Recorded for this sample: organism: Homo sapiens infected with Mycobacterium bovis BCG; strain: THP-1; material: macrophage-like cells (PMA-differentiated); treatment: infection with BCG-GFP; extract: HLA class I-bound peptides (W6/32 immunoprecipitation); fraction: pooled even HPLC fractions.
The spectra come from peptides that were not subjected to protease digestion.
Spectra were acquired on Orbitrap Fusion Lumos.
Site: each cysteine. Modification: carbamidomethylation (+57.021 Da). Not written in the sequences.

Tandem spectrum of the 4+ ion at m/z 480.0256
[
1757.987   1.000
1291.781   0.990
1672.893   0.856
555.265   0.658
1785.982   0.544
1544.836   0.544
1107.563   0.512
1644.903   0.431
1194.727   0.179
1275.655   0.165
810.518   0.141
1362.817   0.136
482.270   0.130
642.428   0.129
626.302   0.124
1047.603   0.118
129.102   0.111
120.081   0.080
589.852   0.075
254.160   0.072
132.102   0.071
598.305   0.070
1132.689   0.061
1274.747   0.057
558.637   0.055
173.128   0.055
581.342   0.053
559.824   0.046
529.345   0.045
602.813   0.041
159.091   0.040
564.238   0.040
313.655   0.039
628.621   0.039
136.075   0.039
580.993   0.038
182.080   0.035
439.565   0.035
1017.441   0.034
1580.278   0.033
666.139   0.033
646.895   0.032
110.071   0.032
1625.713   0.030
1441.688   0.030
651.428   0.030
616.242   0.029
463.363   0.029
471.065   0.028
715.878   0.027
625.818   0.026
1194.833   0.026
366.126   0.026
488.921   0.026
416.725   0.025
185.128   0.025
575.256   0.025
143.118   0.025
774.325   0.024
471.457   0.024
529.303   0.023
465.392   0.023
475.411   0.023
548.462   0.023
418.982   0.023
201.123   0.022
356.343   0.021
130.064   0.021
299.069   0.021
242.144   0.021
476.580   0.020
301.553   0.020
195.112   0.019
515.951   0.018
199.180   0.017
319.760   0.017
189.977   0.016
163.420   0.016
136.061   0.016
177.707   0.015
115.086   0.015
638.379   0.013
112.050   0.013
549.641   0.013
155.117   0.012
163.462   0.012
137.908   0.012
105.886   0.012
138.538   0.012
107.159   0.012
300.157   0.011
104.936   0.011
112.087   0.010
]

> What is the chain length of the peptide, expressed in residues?
Its length is 16 residues.

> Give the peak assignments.
112.087	imm. R-NH3
132.102	y1
159.091	imm. W
185.128	int(AL)
254.160	b2
313.655	b5^2
482.270	int(PLRD)
529.345	y4
555.265	b4
598.305	a5
602.813	b10^2
626.302	b5
642.428	y5
810.518	y7
1107.563	b9
1194.727	y10
1274.747	y11-NH3
1275.655	b11
1291.781	y11
1362.817	y12
1544.836	b13
1644.903	a14
1672.893	b14
1757.987	a15
1785.982	b15

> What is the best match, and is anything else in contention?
{"PRWDAPLRDPALRQLL": "confident, 99%"}

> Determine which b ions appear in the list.
b2, b4, b5, b9, b10, b11, b13, b14 and b15.